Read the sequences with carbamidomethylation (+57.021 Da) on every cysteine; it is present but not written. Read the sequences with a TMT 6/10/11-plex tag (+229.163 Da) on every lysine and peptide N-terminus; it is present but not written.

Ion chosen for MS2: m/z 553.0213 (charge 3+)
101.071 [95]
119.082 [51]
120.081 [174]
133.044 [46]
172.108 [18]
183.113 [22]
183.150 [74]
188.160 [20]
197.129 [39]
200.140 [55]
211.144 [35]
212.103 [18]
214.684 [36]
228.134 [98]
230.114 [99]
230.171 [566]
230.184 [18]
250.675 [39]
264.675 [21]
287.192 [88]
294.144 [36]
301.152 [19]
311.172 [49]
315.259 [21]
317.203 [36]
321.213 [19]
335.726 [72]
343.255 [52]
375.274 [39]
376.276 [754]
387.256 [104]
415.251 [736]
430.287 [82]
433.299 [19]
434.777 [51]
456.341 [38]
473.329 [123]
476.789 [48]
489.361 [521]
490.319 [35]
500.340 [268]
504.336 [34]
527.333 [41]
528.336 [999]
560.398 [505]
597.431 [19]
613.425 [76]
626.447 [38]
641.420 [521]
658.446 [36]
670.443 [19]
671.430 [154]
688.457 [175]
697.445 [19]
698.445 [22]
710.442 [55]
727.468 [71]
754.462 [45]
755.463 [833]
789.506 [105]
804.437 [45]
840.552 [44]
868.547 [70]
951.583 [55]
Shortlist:
- GQILNLTQALK, very strong
Molecular formula: C69[13C]8H135N17[15N]2O20; Matched intensity: 81%; Cleavages seen: 10 of 10; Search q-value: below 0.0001; Protein: Phosphatidylinositol 4-kinase type 2-alpha (Pi4k2a, Q2TBE6); Observed mass: 1656.042 Da; Residues whose order the peaks leave open: none
Matched peaks:
101.071	Imm-Q
200.140	int. LN-CO
212.103	int. TQ-H2O
228.134	int. LN
230.114	int. TQ
230.171	cleaved tag
287.192	b1
301.152	int. TQA
376.276	y1
387.256	a2
415.251	b2
489.361	y2
500.340	a3
528.336	b3
560.398	y3
613.425	a4
641.420	b4
670.443	y4-H2O
671.430	y4-NH3
688.457	y4
727.468	a5
755.463	b5
789.506	y5
840.552	a6
868.547	b6
951.583	b7-H2O

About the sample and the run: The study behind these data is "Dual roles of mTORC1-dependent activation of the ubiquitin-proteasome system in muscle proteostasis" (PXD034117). The sample was taken from Mus musculus. The sample: material: skeletal muscle. Peptides were generated by digestion with trypsin. For these measurements the instrument was Q Exactive HF.